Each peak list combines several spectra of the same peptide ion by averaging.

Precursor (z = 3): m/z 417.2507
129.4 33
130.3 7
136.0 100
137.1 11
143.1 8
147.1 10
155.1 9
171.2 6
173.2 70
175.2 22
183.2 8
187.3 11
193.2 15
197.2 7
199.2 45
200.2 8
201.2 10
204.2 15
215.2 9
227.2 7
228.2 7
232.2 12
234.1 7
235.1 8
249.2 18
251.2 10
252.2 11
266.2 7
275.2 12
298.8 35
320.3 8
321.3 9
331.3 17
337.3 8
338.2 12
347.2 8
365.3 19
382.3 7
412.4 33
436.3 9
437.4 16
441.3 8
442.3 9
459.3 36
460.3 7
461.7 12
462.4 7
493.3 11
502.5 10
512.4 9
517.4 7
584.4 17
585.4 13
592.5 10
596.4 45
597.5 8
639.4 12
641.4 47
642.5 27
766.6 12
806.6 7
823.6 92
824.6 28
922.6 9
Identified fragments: 175.2 [y1 +R] | 232.2 [y2 +G] | 331.3 [y3 +V] | 459.3 [y4 +Q] | 596.4 [y5 +H] | 298.8 [y5^2] | 766.6 [y7 +GL] | 823.6 [y8 +G] | 412.4 [y8^2] | 922.6 [y9 +V] | 461.7 [y9^2] | 512.4 [y10^2 +T] | 227.2 [b2 +IL] | 441.3 [y4-18] | 442.3 [y4-17] | 806.6 [y8-17] | 199.2 [a2] | 597.5 [y5 iso1] | 824.6 [y8 iso1]
Match: ILTVGGLHQVGR (near certain)
Mods: none | Formula: C55H96N18O15 | Order not fixed by the main ion series: G6-L7

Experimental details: Organism of origin: Zea mays. Precursors were fragmented using HCD. Fragment m/z values are accurate only to about 0.5.